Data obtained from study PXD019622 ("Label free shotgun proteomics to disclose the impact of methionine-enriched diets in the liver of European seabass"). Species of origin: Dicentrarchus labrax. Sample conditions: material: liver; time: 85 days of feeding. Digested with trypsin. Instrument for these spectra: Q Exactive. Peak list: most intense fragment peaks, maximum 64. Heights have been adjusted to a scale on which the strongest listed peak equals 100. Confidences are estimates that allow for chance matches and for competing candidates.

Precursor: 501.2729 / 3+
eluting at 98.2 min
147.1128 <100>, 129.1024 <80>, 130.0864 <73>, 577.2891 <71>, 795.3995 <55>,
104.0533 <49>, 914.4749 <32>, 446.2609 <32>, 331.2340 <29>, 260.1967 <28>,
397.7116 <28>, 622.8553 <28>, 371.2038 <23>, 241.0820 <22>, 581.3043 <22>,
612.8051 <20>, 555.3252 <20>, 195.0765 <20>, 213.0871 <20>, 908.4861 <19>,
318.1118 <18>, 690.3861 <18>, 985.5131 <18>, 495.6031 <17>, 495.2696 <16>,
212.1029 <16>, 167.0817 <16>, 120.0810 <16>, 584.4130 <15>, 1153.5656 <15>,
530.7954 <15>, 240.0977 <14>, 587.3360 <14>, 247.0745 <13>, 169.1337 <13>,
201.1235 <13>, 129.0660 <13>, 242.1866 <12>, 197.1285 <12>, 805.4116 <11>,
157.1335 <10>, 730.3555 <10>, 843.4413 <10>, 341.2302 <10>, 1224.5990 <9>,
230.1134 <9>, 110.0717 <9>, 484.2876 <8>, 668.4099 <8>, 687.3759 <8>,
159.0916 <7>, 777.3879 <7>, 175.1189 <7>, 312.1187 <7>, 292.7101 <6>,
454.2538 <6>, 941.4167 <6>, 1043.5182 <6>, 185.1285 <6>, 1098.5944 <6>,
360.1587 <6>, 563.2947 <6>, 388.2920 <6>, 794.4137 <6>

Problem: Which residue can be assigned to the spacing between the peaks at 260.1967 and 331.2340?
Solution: The gap comes to 71.0373. The residue that fits is alanine (A), residue mass 71.0371.

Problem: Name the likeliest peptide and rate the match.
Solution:
1. QEALRVDLMDALK - confident, 99%

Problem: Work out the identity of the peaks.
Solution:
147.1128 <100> [y1], 129.1024 <80> [y1-18], 130.0864 <73> [y1-17], 577.2891 <71> [b10-18^2], 795.3995 <55> [b7-17],
104.0533 <49> [imm. M], 914.4749 <32> [n/a], 446.2609 <32> [y4], 331.2340 <29> [y3], 260.1967 <28> [y2],
397.7116 <28> [b7-18^2], 622.8553 <28> [y11^2], 371.2038 <23> [int. RVD], 241.0820 <22> [b2-17], 581.3043 <22> [b5-17],
612.8051 <20> [b11-18^2], 555.3252 <20> [n/a], 195.0765 <20> [n/a], 213.0871 <20> [n/a], 908.4861 <19> [b8-17],
318.1118 <18> [int. MDA], 690.3861 <18> [y6], 985.5131 <18> [n/a], 495.6031 <17> [p-18^3+i], 495.2696 <16> [p-18^3],
212.1029 <16> [n/a], 167.0817 <16> [n/a], 120.0810 <16> [n/a], 584.4130 <15> [n/a], 1153.5656 <15> [b10-18],
530.7954 <15> [y9^2], 240.0977 <14> [b2-18], 587.3360 <14> [y10^2], 247.0745 <13> [int. MD], 169.1337 <13> [n/a],
201.1235 <13> [n/a], 129.0660 <13> [n/a], 242.1866 <12> [y2-18], 197.1285 <12> [n/a], 805.4116 <11> [y7],
157.1335 <10> [int. AL-28], 730.3555 <10> [n/a], 843.4413 <10> [n/a], 341.2302 <10> [int. ALR], 1224.5990 <9> [b11-18],
230.1134 <9> [a2], 110.0717 <9> [n/a], 484.2876 <8> [int. LRVD], 668.4099 <8> [n/a], 687.3759 <8> [y12^2],
159.0916 <7> [n/a], 777.3879 <7> [n/a], 175.1189 <7> [n/a], 312.1187 <7> [b3-17], 292.7101 <6> [n/a],
454.2538 <6> [b8-18^2], 941.4167 <6> [n/a], 1043.5182 <6> [n/a], 185.1285 <6> [int. AL], 1098.5944 <6> [n/a],
360.1587 <6> [int. DLM], 563.2947 <6> [n/a], 388.2920 <6> [n/a], 794.4137 <6> [b7-18]

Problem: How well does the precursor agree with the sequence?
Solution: m/z calculated: 501.2729. Resulting error: -0.1 ppm.

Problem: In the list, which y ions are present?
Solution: y1, y2, y3, y4, y6, y7, y9, y10, y11 and y12.

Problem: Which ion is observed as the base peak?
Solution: The signal at m/z 147.1128 corresponds to y1, namely the last residue (K), charge 1+.